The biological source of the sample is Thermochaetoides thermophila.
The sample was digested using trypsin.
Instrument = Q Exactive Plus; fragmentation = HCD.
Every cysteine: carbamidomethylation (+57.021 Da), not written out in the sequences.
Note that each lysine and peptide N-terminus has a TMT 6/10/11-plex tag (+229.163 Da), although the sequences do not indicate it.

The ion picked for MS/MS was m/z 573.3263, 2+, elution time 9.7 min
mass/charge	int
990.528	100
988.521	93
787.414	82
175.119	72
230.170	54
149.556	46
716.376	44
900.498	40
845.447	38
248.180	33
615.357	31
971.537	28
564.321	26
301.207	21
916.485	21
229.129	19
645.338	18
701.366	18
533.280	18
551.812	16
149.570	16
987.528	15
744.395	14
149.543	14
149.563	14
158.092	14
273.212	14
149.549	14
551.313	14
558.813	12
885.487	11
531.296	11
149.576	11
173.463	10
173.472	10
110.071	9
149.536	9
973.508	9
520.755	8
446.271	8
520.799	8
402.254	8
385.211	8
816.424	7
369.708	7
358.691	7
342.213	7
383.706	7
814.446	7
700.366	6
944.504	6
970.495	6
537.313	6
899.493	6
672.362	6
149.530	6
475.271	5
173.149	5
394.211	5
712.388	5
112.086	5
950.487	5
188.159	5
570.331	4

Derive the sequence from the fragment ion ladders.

Precursor (2+) at m/z 573.3263: neutral mass 1144.638 Da.

With water plus a proton (19.018) as the starting point, the y ladder from the C-terminus reads:
y1 175.119: +156.101 = R
y ion 615.357: +440.238 = residues not identified by this step
y ion 744.395: +129.038 = E
y ion 845.447: +101.052 = T
Mass difference, last y ion to MH+: 300.20 = A with the terminal +229.16

b series | from N-terminus | start H+ (1.007):
b1 301.207: +300.200 = A with the terminal +229.16
b2 402.254: +101.047 = T
b3 531.296: +129.042 = E
b ion 645.338: +114.042 = maybe N, or G + G
b ion 716.376: +71.038 = A
b ion 787.414: +71.038 = A
b ion 900.498: +113.084 = L/I
b ion 971.537: +71.039 = A
Taking water and the last b ion from MH+ leaves 156.10 = R

These singly charged ions give only part of the sequence: ATE<114.042>AALAR. L = Leu or Ile.

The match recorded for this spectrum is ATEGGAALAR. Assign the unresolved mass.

114.042: GG, 114.043 by calculation
Whole peptide: calculated 1144.640 Da, measured 1144.638.

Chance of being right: 99%
Assigned peaks: R-NH3 immonium (112.086); y1-NH3 (158.092); y1 (175.119); y2-NH3 (229.129); intact tag (230.170); a1 (273.212); b1 (301.207); y3-NH3 (342.213); b2 (402.254); b3 (531.296); parent-H2O++ (564.321); y7 (615.357); b5 (645.338); b6 (716.376); y8 (744.395); b7 (787.414); y9 (845.447); b8 (900.498); b9 (971.537)